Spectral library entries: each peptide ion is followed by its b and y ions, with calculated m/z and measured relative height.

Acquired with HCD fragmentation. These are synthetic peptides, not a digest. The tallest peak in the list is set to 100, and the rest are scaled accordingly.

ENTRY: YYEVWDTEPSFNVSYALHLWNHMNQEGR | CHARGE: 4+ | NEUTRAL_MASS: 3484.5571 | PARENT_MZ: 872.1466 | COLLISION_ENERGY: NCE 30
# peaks
	175.119	5 y1
	232.140	12 y2
	245.124	2 y4(2+)
	327.134	83 b2
	361.183	3 y3
	456.177	86 b3
	489.242	3 y4
	493.217	3 y8(2+)
	555.245	18 b4
	586.257	3 y9(2+)
	590.283	3 y14(3+)
	603.284	14 y5
	642.799	9 y10(2+)
	711.328	26 y11(2+)
	734.325	14 y6
	741.324	5 b5
	767.870	12 y12(2+)
	768.364	15 y19(3+)
	800.715	42 y20(3+)
	803.389	15 y13(2+)
	871.384	14 y7
	884.920	18 y14(2+)
	928.436	66 y15(2+)
	977.971	18 y16(2+)
	985.427	20 y8
	1034.992	35 y17(2+)
	1086.442	3 b8
	1108.526	15 y18(2+)
	1152.042	15 y19(2+)
	1171.506	28 y9
	1200.569	100 y20(2+)
	1284.590	20 y10
	1315.614	8 y22(2+)
	1373.127	5 y23(2+)
	1421.649	12 y11
$$$$

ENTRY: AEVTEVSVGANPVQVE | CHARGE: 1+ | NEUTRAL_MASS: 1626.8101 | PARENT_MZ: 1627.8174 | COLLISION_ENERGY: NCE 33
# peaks
	148.060	18 y1
	201.087	33 b2
	247.129	5 y2
	300.155	45 b3
	375.187	36 y3
	401.203	30 b4
	474.256	5 y4
	530.246	71 b5
	571.309	100 y5
	629.314	42 b6
	685.352	15 y6
	716.346	26 b7
	815.415	5 b8
	872.436	16 b9
	943.473	9 b10
	999.511	4 y10
	1057.516	5 b11
	1154.569	5 b12
$$$$

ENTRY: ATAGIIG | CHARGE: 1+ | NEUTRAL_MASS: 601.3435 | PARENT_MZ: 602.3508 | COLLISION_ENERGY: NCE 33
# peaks
	173.092	13 b2
	189.123	19 y2
	244.129	2 b3
	301.151	100 b4
	414.235	46 b5
	527.319	4 b6
$$$$